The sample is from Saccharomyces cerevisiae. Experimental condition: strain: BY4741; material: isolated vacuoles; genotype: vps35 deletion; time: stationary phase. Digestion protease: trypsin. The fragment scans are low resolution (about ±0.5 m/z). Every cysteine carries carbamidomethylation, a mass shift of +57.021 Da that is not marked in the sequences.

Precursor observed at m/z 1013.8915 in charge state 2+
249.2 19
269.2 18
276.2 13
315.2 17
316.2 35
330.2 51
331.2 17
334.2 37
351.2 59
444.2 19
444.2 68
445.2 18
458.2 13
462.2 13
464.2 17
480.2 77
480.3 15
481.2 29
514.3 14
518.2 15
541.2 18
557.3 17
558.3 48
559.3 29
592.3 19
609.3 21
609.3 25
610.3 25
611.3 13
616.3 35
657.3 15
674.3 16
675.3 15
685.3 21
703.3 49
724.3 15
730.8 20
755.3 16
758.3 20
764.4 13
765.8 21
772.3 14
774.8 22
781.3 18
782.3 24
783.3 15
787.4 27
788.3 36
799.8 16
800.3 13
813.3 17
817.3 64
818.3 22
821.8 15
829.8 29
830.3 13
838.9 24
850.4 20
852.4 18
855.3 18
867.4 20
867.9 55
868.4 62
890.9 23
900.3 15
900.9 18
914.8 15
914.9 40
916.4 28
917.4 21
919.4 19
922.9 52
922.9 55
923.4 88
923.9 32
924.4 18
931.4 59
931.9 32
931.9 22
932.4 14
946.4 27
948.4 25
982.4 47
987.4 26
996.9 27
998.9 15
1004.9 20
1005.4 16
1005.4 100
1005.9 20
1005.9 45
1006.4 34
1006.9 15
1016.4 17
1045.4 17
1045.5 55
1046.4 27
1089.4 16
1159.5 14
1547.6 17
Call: TEVNNDNEENSGDEEGQF
Confidence: secure
Other possibilities: -
Theoretical neutral mass: 2025.7672 Da
Error: +0.6 ppm
Intensity explained: 30%
Cleavages seen: 12 of 17
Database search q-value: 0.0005
Source protein: Vacuolar protein sorting/targeting protein VPS10 (PEP1, P32319)
Residues: 149-166
Species: Saccharomyces cerevisiae
Neutral mass: 2025.768 Da
Specificity: one end was not made by the enzyme
Explained peaks: y2-H2O 276.2; b3 330.2; y3-NH3 334.2; y3 351.2; b4 444.2; b4 isotope 445.2; y4-H2O 462.2; y4 480.2; b5-NH3 541.2; b5 558.3; y5-NH3 592.3; y5 609.3; y6 724.3; y7 781.3; b7 787.4; y8-H2O 850.4; y8 868.4; b8 916.4; b8 isotope 917.4; y9 982.4; p-H2O^2+ 1004.9; b9 1045.5; b9 isotope 1046.4; b10 1159.5; b14 1547.6